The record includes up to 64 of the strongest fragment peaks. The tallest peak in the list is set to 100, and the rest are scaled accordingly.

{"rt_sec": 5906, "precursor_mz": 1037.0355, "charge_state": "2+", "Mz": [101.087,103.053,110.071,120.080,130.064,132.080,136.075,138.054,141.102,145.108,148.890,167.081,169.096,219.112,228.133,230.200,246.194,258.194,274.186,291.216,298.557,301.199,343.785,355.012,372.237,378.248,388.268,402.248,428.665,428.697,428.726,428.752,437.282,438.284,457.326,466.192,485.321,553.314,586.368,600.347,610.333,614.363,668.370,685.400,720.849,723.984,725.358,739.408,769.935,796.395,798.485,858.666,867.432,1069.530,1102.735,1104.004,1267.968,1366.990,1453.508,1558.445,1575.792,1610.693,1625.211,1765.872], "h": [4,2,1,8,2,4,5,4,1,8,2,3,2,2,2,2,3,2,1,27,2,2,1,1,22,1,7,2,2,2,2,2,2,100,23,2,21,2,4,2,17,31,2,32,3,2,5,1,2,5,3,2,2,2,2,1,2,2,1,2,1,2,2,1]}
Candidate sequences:
#1 [iTRAQ4plex]-LNLEAINYMAADGDFK[iTRAQ4plex] (99%)
PTMs: an iTRAQ 4-plex tag on the N-terminus and an iTRAQ 4-plex tag on K16
Precursor mass error: +3.5 ppm
Explained intensity: 79%
Protein match: Galectin-1 (LGALS1, P09382)
Location: 113-128
Protein's organism: Homo sapiens
Fragment assignments:
m/z 120.080: imm(F)
m/z 136.075: imm(Y)
m/z 145.108: whole tag
m/z 228.133: internal-NL
m/z 230.200: a1+
m/z 258.194: b1+
m/z 274.186: y1-NH3+
m/z 291.216: y1+
m/z 372.237: b2+
m/z 438.284: y2+
m/z 457.326: a3+
m/z 485.321: b3+
m/z 553.314: y3+
m/z 586.368: a4+
m/z 610.333: y4+
m/z 614.363: b4+
m/z 668.370: b5-NH3+
m/z 685.400: b5+
m/z 725.358: y5+
m/z 796.395: y6+
m/z 798.485: b6+
m/z 867.432: y7+

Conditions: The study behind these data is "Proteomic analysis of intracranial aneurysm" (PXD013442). Sample organism: Homo sapiens. Conditions of this sample: material: brain vessel tissue; groups in itraq mix: control and three intracranial aneurysm subgroups (pooled). Digestion was done with trypsin. Data were collected with HCD fragmentation on LTQ Orbitrap.